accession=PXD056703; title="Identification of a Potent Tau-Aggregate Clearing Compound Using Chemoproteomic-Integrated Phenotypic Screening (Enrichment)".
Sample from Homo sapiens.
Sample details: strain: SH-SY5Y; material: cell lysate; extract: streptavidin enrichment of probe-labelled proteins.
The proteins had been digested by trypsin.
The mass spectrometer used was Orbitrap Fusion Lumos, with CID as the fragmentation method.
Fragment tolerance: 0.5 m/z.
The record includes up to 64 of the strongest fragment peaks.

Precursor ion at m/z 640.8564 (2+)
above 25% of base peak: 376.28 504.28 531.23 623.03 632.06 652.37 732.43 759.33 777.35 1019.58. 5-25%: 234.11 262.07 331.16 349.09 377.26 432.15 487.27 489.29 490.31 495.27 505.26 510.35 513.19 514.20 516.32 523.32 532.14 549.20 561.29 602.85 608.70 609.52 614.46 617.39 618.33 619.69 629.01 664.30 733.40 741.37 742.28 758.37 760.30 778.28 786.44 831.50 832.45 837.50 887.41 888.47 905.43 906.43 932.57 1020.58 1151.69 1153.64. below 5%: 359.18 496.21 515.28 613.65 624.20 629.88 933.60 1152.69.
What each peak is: 234.11 [a2], 262.07 [b2], 331.16 [b3-H2O], 349.09 [b3], 359.18 [y1-NH3], 376.28 [y1], 377.26 [y1 13C], 432.15 [b4-H2O], 487.27 [y2-NH3], 504.28 [y2], 505.26 [y2 13C], 510.35 [y7 2+], 531.23 [b5-H2O], 532.14 [b5-H2O 13C], 549.20 [b5], 617.39 [y3], 632.06 [prec-H2O 2+], 664.30 [b6], 732.43 [y4], 733.40 [y4 13C], 759.33 [b7-H2O], 777.35 [b7], 778.28 [b7 13C], 831.50 [y5], 832.45 [y5 13C], 887.41 [b8-H2O], 905.43 [b8], 906.43 [b8 13C], 932.57 [y6], 933.60 [y6 13C], 1019.58 [y7], 1020.58 [y7 13C]
Matches:
1) NFSTVDIQK[+229.1629]	almost certain
Modified residues: a TMT 6/10/11-plex tag on K9 | Error: +0.6 ppm | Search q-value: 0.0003 | From protein: DNA mismatch repair protein Msh2 (MSH2, P43246) | Protein positions: 538-546 | Observed mass: 1279.698 Da | Stretches of unproven order: N1-F2